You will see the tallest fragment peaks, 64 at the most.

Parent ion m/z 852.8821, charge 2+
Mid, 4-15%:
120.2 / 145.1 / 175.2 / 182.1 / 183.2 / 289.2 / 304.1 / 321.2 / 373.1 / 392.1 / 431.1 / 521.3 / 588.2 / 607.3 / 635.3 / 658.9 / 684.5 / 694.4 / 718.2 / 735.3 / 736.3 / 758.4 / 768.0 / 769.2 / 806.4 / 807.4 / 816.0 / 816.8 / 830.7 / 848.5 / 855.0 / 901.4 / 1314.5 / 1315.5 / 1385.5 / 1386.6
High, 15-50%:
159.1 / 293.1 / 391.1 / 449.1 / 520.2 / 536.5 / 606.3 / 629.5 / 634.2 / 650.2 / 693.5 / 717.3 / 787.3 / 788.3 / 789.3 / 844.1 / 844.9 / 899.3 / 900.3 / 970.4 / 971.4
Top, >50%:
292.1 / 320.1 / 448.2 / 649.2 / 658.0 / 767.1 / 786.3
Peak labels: 175.2 y1; 289.2 y2; 520.2 y4; 649.2 y5; 786.3 y6; 899.3 y7; 970.4 y8; 536.5 y9++; 629.5 y10++; 1314.5 y11; 658.0 y11++; 1385.5 y12; 693.5 y12++; 767.1 y13++; 320.1 b2; 391.1 b3; 448.2 b4; 634.2 b5; 735.3 b6; 806.4 b7; 684.5 y12-H2O++; 373.1 b3-H2O; 717.3 b6-H2O; 145.1 a1; 292.1 a2; 606.3 a5; 844.1 prec-H2O++; 120.2 imm. F; 159.1 imm. W; 392.1 b3 M+1; 521.3 y4 M+1; 635.3 b5 M+1; 650.2 y5 M+1; 736.3 b6 M+1; 787.3 y6 M+1; 900.3 y7 M+1; 971.4 y8 M+1; 1386.6 y12 M+1
Assignment: (+57.02)-DFAGWTALHEAC(+57.02)NR
Assignment confidence: moderate, 75%
Next best: D(+57.02)FAGWTALHEAC(+57.02)NR [very low, 15%]
Positional isomers that this scan does not fully resolve.
Protein's organism: Mus musculus
Precursor neutral mass: 1703.750 Da

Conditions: The sample derives from Mus musculus. The peptides come from proteins digested with trypsin. The spectra were recorded with HCD fragmentation. Expect fragment mass errors of up to 0.5 m/z.